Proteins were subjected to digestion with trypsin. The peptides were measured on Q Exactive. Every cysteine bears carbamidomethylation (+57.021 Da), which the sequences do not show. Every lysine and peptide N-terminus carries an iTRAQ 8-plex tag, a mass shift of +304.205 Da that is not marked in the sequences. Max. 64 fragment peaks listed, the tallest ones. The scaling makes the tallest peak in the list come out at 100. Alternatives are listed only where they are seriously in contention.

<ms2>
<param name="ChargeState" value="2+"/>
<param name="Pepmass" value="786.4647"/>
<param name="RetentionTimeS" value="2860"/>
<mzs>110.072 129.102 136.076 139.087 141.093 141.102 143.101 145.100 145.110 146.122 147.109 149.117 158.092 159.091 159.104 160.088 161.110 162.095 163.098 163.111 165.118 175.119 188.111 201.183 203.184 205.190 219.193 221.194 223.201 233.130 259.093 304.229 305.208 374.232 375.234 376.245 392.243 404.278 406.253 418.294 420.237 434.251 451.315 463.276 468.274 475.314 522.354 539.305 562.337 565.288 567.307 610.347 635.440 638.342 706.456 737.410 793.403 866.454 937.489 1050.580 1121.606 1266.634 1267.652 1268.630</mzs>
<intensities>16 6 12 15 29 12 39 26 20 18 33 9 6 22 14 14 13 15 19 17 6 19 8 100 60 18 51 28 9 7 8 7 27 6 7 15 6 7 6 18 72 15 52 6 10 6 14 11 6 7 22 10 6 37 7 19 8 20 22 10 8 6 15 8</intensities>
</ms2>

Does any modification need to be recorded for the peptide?
Modifications to report: none.

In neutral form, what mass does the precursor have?
1570.915 Da, i.e. (m/z − 1.00728) × 2.

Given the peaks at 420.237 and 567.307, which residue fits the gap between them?
The observed gap, 147.070, agrees with the residue mass of phenylalanine (F), 147.068.

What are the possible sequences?
DFAVEALAK
Estimated confidence: 0.99
Lower-ranked matches: none

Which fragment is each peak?
420.237 = b1, 451.315 = y1, 638.342 = b3, 937.489 = b6, 567.307 = b2, 866.454 = b5, 737.410 = b4, 522.354 = y2, 539.305 = a2, 1050.580 = b7, 610.347 = a3, 1121.606 = b8, 635.440 = y3, 392.243 = a1